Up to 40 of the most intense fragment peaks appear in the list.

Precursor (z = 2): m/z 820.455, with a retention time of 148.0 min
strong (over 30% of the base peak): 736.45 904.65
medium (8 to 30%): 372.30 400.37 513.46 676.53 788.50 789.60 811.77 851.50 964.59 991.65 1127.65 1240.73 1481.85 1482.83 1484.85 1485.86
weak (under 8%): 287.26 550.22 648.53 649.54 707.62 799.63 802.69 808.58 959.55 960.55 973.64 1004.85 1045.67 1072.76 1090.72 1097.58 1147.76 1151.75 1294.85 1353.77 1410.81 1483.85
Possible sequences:
1. (tmt)-GILYIDSVGFNGR (0.99)
Mods: a TMT 6/10/11-plex tag on the N-terminus | Formula: C72[13C]4H119N18[15N]O21 | Matched intensity: 78% | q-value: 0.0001 | Protein: Pantothenate kinase 2, mitochondrial (PANK2, Q9BZ23) | Position in protein: 345-357 | Protein's organism: Homo sapiens | Measured neutral mass: 1638.895 Da | Order not shown by the fragments: N11-R13
Assigned peaks: 287.26 [b1]; 372.30 [a2]; 400.37 [b2]; 513.46 [b3]; 550.22 [y5]; 648.53 [a4]; 649.54 [y6]; 676.53 [b4]; 736.45 [y7]; 789.60 [b5]; 811.77 [precursor-18^2+]; 851.50 [y8]; 904.65 [b6]; 964.59 [y9]; 973.64 [b7-18]; 991.65 [b7]; 1072.76 [b8-18]; 1090.72 [b8]; 1127.65 [y10]; 1147.76 [b9]; 1240.73 [y11]; 1294.85 [b10]; 1353.77 [y12]

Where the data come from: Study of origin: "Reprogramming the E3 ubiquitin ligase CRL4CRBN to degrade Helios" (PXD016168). The sample derives from Homo sapiens. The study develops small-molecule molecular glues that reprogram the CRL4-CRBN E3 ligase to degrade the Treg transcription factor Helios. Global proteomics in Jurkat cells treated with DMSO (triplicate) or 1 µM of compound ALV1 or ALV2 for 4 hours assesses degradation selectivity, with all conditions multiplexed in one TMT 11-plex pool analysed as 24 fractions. Sample conditions: run type: fraction series; strain: Jurkat; material: cells; health: T-cell acute lymphoblastic leukemia cell line; time: 4 hours; tmt channels: vehicle (DMSO) x3, ALV1 1 µM, ALV2 1 µM; fraction: 10. For digestion, trypsin was used. The instrument was Orbitrap Fusion Lumos, and the fragmentation method was CID. The fragment scans are low resolution (about ±0.5 m/z).